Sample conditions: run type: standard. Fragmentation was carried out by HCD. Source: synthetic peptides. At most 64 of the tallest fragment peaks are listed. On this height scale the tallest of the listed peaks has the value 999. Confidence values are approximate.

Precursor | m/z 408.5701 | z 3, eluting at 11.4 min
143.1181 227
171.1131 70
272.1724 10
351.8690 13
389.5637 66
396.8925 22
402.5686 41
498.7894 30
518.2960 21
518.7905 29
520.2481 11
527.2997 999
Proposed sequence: GLGGRAPSGAKPR (0.90)
Mods: none
Elemental formula: C51H90N20O15
Theoretical neutral mass: 1222.6895 Da
Error: -0.8 ppm
Explained intensity: 98%
Residues whose order the peaks leave open: G4-K11, P12-R13
What each peak is: y2+ (272.1724); y10++ (498.7894); y11++ (527.2997); y11+++ (351.8690); y12+++ (389.5637); b2+ (171.1131); y11-H2O++ (518.2960); y11-NH3++ (518.7905); a2+ (143.1181); precursor-H2O+++ (402.5686)